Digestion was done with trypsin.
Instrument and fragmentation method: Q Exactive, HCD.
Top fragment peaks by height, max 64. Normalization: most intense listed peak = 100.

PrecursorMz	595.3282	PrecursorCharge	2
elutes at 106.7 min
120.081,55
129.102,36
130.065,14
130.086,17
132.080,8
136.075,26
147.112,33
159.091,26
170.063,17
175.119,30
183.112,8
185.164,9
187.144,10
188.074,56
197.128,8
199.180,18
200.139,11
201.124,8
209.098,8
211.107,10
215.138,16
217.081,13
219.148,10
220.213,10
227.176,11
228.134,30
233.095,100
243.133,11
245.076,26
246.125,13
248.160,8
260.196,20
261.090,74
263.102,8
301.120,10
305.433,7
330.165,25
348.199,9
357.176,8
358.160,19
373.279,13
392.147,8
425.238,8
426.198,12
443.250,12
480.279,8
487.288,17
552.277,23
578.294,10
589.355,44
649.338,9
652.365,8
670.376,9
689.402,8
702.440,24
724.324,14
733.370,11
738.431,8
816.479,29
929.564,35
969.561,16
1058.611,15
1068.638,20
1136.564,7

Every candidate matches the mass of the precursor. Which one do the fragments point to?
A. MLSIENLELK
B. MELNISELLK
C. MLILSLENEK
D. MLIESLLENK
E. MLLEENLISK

Selected: B, MELNISELLK. Matches among the b and y ions: 3 for A, 9 for B, 2 for C, 2 for D and 2 for E.

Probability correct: 0.99
Assignments: 147.112 -> y1; 260.196 -> y2; 373.279 -> y3; 589.355 -> y5; 702.440 -> y6; 816.479 -> y7; 929.564 -> y8; 1058.611 -> y9; 261.090 -> b2; 129.102 -> y1-H2O; 130.086 -> y1-NH3; 233.095 -> a2; 330.165 -> int ISE; 357.176 -> int ELN; 443.250 -> int ISEL